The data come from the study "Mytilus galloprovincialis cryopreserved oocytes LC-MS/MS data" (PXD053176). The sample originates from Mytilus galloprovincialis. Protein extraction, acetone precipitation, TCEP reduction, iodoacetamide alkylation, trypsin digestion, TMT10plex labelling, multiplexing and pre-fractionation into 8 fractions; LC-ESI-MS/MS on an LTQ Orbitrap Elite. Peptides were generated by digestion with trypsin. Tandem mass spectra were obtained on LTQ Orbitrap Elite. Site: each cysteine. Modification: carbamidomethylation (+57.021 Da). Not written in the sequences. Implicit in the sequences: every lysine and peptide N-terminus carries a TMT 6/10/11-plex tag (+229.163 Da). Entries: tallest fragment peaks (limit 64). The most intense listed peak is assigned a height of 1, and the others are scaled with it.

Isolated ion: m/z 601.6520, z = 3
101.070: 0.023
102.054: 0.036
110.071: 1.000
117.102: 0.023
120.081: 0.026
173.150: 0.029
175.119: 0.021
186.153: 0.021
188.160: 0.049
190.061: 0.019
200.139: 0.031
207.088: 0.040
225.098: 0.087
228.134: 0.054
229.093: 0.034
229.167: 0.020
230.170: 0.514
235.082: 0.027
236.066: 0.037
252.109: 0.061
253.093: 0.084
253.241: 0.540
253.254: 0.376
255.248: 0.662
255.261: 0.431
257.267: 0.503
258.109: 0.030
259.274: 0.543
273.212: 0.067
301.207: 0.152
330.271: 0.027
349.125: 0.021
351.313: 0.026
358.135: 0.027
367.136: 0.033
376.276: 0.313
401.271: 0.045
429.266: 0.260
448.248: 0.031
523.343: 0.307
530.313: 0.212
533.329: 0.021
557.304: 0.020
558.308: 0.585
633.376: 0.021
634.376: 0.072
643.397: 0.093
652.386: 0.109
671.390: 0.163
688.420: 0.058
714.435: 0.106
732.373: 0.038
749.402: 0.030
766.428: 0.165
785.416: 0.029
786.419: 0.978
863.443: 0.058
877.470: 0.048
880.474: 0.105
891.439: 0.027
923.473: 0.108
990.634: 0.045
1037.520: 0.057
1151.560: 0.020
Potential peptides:
  AQEIDHNNEFK 99%
PTMs: only the fixed ones
Calculated mass: 1801.9365 Da
Mass error: -1.3 ppm
Bonds covered: 10 of 10
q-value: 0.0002
Protein match: Isovaleryl-CoA dehydrogenase, mitochondrial (MGAL_10B069098, A0A8B6BRE1)
Residues: 65-75
Species: Mytilus galloprovincialis
Ion assignments:
  376.276 y1+
  523.343 y2+
  652.386 y3+
  766.428 y4+
  880.474 y5+
  301.207 b1+
  429.266 b2+
  558.308 b3+
  671.390 b4+
  786.419 b5+
  923.473 b6+
  1037.520 b7+
  1151.560 b8+
  634.376 y3-H2O+
  749.402 y4-NH3+
  863.443 y5-NH3+
  273.212 a1+
  401.271 a2+
  530.313 a3+
  643.397 a4+
  225.098 int. DH-CO
  229.093 int. NN
  252.109 int. HN
  253.093 int. DH
  258.109 int. QE
  358.135 int. NNE
  367.136 int. DHN
  101.070 immonium Q
  102.054 immonium E
  110.071 immonium H
  120.081 immonium F
  230.170 whole tag